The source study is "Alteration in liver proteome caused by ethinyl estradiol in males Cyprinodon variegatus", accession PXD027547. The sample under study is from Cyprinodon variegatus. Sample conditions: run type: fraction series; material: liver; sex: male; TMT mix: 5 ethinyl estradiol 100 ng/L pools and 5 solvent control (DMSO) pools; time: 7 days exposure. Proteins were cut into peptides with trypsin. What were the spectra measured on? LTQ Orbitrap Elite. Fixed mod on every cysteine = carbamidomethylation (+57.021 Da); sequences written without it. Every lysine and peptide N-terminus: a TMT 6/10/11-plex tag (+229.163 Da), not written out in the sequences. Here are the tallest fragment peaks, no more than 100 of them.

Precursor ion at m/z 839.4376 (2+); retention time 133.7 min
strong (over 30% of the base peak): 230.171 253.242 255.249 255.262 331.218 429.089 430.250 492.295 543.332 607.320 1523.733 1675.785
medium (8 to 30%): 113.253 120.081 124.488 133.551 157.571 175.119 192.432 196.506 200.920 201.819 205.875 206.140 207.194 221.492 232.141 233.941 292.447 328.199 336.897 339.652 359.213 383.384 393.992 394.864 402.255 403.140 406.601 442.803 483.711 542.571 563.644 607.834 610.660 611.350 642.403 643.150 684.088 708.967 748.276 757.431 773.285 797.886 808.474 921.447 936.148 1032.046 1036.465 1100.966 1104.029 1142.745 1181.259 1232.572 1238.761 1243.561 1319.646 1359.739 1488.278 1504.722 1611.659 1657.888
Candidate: EALVDQADDFIGR (99%)
Chemical formula: C70[13C]4H117N18[15N]O25
Calculated mass: 1676.8573 Da
Error: +2.0 ppm
Matched intensity: 33%
Backbone bonds with an ion: 9 of 12
From protein: Cytochrome P450 2F5-like (A0A3Q2FQF3)
Protein positions: 85-97
Organism: Cyprinodon variegatus
Precursor neutral mass: 1676.861 Da
Residues whose order the peaks leave open: Q6-D8, F10-I11
Annotated peaks: F immonium (120.08), y1 (175.12), tag ion (230.17), y2 (232.14), y3-NH3 (328.20), a1 (331.22), b1 (359.21), a2 (402.26), b2 (430.25), y4 (492.30), b3 (543.33), y5 (607.32), b4 (642.40), b5 (757.43), y8 (921.45), y9 (1036.47), y12 (1319.65)